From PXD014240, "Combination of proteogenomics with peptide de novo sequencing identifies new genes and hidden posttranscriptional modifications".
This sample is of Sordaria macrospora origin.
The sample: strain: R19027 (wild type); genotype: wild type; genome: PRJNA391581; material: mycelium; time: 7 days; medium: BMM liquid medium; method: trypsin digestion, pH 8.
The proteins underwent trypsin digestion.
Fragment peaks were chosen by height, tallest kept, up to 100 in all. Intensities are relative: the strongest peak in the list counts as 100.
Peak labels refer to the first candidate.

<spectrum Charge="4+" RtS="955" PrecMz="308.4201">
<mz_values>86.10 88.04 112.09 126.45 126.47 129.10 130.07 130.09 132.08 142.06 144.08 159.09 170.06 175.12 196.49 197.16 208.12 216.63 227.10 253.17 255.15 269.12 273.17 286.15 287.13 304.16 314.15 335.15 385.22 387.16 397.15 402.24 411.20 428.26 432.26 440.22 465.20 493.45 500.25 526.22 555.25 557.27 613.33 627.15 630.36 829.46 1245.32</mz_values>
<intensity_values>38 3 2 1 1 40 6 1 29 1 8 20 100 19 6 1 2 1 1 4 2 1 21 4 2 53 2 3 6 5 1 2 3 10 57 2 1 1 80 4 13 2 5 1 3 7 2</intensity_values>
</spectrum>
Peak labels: y1 = 175.12, y2 = 304.16, y3 = 432.26, y3^2+ = 216.63, y4^2+ = 273.17, b4^2+ = 286.15, y2-17 = 287.13, y3-17^2+ = 208.12, b5-17^2+ = 335.15, internal LRD = 385.22, internal RDD = 387.16, internal LRDD = 500.25, Imm-L/I = 86.10, Imm-D = 88.04, Imm-R-17 = 112.09, Imm-W = 159.09
Peptide call: WLRDDLKER
Match probability: 0.99
Precursor mass error: -0.3 ppm
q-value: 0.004
Organism: Sordaria macrospora
Order not shown by the fragments: W1-D4